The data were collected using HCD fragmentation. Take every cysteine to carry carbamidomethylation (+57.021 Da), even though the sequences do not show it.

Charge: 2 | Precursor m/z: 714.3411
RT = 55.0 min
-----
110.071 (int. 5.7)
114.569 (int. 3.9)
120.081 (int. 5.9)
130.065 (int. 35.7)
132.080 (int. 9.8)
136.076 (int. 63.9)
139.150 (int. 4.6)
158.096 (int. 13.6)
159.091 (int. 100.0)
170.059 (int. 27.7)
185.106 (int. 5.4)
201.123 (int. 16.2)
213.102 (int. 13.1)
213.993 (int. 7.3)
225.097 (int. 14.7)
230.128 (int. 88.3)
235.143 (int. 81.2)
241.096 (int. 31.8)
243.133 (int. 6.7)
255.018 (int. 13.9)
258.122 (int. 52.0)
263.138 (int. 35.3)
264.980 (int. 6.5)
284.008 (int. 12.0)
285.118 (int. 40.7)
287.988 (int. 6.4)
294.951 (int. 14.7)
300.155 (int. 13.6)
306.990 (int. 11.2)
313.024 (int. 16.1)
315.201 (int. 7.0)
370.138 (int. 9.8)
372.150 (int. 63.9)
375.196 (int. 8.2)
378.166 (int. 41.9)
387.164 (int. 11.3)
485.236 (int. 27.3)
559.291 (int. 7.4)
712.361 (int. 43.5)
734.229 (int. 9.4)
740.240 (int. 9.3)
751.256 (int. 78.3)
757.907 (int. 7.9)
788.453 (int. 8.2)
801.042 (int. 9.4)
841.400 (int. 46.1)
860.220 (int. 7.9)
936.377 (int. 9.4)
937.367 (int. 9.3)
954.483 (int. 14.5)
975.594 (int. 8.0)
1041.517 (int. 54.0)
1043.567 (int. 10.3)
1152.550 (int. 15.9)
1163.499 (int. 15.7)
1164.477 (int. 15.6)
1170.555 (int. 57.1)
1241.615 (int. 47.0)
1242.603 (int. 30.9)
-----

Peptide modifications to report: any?
No, none.

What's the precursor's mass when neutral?
That works out to 1426.668 Da: (m/z − 1.00728) × 2.

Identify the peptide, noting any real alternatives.
WAESLENLISHE, 99%

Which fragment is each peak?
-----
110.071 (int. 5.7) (immonium H)
114.569 (int. 3.9) (none)
120.081 (int. 5.9) (none)
130.065 (int. 35.7) (none)
132.080 (int. 9.8) (none)
136.076 (int. 63.9) (none)
139.150 (int. 4.6) (none)
158.096 (int. 13.6) (none)
159.091 (int. 100.0) (immonium W)
170.059 (int. 27.7) (none)
185.106 (int. 5.4) (none)
201.123 (int. 16.2) (int SL)
213.102 (int. 13.1) (none)
213.993 (int. 7.3) (none)
225.097 (int. 14.7) (int SH)
230.128 (int. 88.3) (a2)
235.143 (int. 81.2) (none)
241.096 (int. 31.8) (none)
243.133 (int. 6.7) (int LE)
255.018 (int. 13.9) (none)
258.122 (int. 52.0) (b2)
263.138 (int. 35.3) (none)
264.980 (int. 6.5) (none)
284.008 (int. 12.0) (none)
285.118 (int. 40.7) (y2)
287.988 (int. 6.4) (none)
294.951 (int. 14.7) (none)
300.155 (int. 13.6) (none)
306.990 (int. 11.2) (none)
313.024 (int. 16.1) (none)
315.201 (int. 7.0) (none)
370.138 (int. 9.8) (none)
372.150 (int. 63.9) (y3)
375.196 (int. 8.2) (none)
378.166 (int. 41.9) (none)
387.164 (int. 11.3) (b3)
485.236 (int. 27.3) (y4)
559.291 (int. 7.4) (none)
712.361 (int. 43.5) (y6)
734.229 (int. 9.4) (none)
740.240 (int. 9.3) (none)
751.256 (int. 78.3) (none)
757.907 (int. 7.9) (none)
788.453 (int. 8.2) (none)
801.042 (int. 9.4) (none)
841.400 (int. 46.1) (y7)
860.220 (int. 7.9) (none)
936.377 (int. 9.4) (none)
937.367 (int. 9.3) (none)
954.483 (int. 14.5) (y8)
975.594 (int. 8.0) (none)
1041.517 (int. 54.0) (y9)
1043.567 (int. 10.3) (none)
1152.550 (int. 15.9) (y10-H2O)
1163.499 (int. 15.7) (none)
1164.477 (int. 15.6) (none)
1170.555 (int. 57.1) (y10)
1241.615 (int. 47.0) (none)
1242.603 (int. 30.9) (none)
-----

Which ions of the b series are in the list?
b2 and b3.

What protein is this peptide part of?
Regulator of G-protein signaling 4 (RGS4, P49798), residues 59 to 70.